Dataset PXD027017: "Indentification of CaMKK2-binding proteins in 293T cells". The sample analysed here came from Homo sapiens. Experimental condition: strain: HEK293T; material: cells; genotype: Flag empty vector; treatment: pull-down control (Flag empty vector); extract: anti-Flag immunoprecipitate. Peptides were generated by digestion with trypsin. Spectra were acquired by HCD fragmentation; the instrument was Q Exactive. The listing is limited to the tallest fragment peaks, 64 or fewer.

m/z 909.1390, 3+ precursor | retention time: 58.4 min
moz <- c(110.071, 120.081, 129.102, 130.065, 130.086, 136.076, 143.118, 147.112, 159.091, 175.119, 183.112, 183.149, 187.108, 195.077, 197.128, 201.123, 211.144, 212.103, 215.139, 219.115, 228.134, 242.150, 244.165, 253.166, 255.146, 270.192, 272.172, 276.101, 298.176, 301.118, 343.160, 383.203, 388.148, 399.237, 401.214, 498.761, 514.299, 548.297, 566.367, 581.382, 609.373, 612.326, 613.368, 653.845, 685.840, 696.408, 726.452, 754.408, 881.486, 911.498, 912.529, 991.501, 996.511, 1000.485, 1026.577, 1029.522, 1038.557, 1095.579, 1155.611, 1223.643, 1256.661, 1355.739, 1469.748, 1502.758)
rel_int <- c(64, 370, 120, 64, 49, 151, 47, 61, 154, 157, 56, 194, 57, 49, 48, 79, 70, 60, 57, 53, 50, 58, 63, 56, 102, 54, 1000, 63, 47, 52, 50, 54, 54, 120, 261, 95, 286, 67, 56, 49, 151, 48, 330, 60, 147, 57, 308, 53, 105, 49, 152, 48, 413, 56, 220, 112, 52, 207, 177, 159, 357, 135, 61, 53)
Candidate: LREPLSGQDVQM(+15.99)VTENWLVLEPR - near certain
Elemental formula: C119H193N33O38S; Precursor mass error: +1.7 ppm; Share of listed intensity explained: 77%; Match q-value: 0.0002; Taxon: Homo sapiens; Observed mass: 2724.395 Da; Residues the ladder does not order: L1-R2, P4-L5, G7-Q8
Peak labels:
159.09 → imm(W)
175.12 → y1
183.11 → LS-H2O internal
183.15 → PL-CO internal
201.12 → LS internal
211.14 → PL internal
228.13 → VQ internal
253.17 → b2-NH3
255.15 → y2-NH3
270.19 → b2
272.17 → y2
276.10 → QM(+15.99) internal
298.18 → PLS internal
343.16 → QDV internal
383.20 → y3-H2O
388.15 → SGQD internal
399.24 → b3
401.21 → y3
498.76 → b9++
514.30 → y4
548.30 → b10++
581.38 → a5
609.37 → b5
612.33 → b11++
613.37 → y5
685.84 → b12++
696.41 → b6
726.45 → y6
881.49 → b8
912.53 → y7
996.51 → b9
1000.49 → b17++
1026.58 → y8
1095.58 → b10
1155.61 → y9
1223.64 → b11
1256.66 → y10
1355.74 → y11
1469.75 → b13
1502.76 → y12